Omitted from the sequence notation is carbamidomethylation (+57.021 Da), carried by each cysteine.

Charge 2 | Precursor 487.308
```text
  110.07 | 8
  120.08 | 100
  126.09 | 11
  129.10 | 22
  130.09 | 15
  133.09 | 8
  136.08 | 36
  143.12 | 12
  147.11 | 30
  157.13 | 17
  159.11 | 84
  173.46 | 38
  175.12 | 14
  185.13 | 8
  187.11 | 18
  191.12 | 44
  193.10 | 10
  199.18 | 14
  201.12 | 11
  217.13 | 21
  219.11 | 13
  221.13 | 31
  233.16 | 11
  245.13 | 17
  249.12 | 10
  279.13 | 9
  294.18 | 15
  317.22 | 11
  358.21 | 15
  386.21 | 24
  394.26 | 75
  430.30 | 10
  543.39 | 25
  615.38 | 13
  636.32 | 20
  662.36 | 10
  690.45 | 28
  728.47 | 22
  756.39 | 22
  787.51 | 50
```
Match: SVPFLIGLK [0.99]
PTMs: none
Molecular formula: C48H80N10O11
Order not fixed by the main ion series: S1-V2, G7-L8
Annotated peaks: 120.08 = imm. F | 129.10 = y1-H2O | 130.09 = y1-NH3 | 147.11 = y1 | 159.11 = a2 | 187.11 = b2 | 217.13 = int. PF-CO | 245.13 = int. PF | 317.22 = y3 | 358.21 = int. PFL | 394.26 = y7^2 | 430.30 = y4 | 543.39 = y5 | 690.45 = y6 | 787.51 = y7

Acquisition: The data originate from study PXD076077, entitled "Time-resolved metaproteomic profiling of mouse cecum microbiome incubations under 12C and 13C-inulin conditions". Proteolytic enzyme: trypsin. For these measurements the instrument was Orbitrap Fusion and fragmentation was done by HCD.